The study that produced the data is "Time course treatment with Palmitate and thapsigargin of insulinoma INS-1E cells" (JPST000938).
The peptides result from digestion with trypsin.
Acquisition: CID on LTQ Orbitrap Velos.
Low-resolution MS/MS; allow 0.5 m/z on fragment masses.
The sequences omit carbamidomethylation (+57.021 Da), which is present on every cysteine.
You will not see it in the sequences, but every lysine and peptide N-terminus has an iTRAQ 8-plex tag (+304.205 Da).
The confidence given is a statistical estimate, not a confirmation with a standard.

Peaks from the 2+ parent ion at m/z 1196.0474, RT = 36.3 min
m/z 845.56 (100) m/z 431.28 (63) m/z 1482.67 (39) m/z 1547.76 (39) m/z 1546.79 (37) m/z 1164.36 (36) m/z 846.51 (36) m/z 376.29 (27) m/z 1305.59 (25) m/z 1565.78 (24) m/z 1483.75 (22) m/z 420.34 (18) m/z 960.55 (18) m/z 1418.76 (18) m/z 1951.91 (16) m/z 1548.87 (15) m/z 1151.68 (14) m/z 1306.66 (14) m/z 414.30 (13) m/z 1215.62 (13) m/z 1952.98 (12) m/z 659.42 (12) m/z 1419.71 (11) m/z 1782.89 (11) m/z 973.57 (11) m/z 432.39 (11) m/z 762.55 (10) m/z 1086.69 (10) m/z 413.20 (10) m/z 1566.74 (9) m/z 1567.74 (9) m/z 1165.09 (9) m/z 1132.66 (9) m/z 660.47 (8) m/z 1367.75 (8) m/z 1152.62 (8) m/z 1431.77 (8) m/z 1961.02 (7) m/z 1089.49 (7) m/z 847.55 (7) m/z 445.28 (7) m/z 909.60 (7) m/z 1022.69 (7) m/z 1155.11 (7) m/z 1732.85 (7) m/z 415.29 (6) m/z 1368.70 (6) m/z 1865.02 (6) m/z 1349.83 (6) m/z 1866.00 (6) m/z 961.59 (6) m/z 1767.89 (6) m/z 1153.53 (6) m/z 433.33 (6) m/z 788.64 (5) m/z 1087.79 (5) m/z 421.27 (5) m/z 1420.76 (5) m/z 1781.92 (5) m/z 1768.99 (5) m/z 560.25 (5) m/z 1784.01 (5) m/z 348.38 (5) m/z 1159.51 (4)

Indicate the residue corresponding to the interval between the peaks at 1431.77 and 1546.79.
The match is aspartate (D): gap 115.02, residue mass 115.03.

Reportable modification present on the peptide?
Yes. On the peptide: oxidation on M3.

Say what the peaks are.
  431.28 y3+ +QQR
  560.25 y4+ +E
  659.42 y5+ +V
  788.64 y6+ +E
  845.56 y7+ +G
  960.55 y8+ +D
  1089.49 y9+ +E
  1305.59 y11+ +ES
  1418.76 y12+ +L
  1565.78 y13+ +F
  1781.92 y15+ +SE
  376.29 b1+ +A
  973.57 b6+
  1086.69 b7+ +L
  1215.62 b8+ +E
  1431.77 b10+ +SE
  1546.79 b11+ +D
  1732.85 b13+ +GE
  1961.02 b15+ +VE
  413.20 y3-H2O+
  414.30 y3-NH3+
  1159.51 y10-NH3+
  1547.76 y13-H2O+
  445.28 b2-H2O+
  348.38 a1+
  432.39 y3+ isotope
  846.51 y7+ isotope
  961.59 y8+ isotope
  1087.79 b7+ isotope
  1306.66 y11+ isotope
  1419.71 y12+ isotope
  1548.87 y13-H2O+ isotope
  1566.74 y13+ isotope

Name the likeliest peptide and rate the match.
#1 ASM[Oxidation]SEFLESEDGEVEQQR: 0.99

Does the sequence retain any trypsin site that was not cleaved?
No.